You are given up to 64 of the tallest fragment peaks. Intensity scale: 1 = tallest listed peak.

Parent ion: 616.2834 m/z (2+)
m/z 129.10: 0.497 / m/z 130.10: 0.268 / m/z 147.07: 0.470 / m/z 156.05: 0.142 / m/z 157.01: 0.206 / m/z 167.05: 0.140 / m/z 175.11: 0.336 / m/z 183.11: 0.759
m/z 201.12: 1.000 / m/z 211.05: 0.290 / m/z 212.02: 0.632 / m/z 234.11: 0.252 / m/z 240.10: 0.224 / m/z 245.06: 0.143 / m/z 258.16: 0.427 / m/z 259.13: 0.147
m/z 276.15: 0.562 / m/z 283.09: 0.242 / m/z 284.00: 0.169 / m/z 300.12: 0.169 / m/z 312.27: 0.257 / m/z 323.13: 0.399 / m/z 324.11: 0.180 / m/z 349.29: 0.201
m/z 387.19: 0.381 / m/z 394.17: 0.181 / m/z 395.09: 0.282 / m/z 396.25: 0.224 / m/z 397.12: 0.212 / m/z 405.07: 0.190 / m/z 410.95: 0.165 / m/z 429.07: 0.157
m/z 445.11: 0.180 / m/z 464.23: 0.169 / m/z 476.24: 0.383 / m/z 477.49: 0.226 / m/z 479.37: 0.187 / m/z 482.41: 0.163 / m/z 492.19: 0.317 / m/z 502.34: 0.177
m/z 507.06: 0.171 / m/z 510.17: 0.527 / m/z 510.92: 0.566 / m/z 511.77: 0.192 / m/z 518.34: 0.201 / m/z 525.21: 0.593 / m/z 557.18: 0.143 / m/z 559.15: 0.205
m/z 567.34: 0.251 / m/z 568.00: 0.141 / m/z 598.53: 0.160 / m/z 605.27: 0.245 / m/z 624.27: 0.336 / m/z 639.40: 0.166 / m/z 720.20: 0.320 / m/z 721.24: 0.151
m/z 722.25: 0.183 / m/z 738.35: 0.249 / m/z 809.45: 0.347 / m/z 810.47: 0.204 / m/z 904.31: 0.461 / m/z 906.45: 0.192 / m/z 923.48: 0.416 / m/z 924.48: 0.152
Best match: IPNANVSGS[+79.9663]HR, fair; else IPNANVS[+79.9663]GSHR, speculative
Protein: A-type voltage-gated potassium channel KCND2 (Kcnd2, Q9Z0V2) | Position in protein: 540-550 | Taxon: Mus musculus | Precursor neutral mass: 1230.552 Da
Fragment annotation, assuming the first: 183.11 is a2, 525.21 is y5-H3PO4, 510.17 is b5, 923.48 is y9-H3PO4, 809.45 is y8-H3PO4, 175.11 is y1, 624.27 is y6-H3PO4, 492.19 is b5-H2O, 211.05 is b2, 312.27 is y2 or y5++, 567.34 is prec-H3PO4++, 738.35 is y7-H3PO4, 157.01 is y1-H2O, 810.47 is y8-H3PO4 isotope, 479.37 is y3, 722.25 is y6, 924.48 is y9-H3PO4 isotope

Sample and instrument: Origin (species): Mus musculus. Instrument = Orbitrap Fusion Lumos. MS2 resolution: low (0.5 m/z tolerance).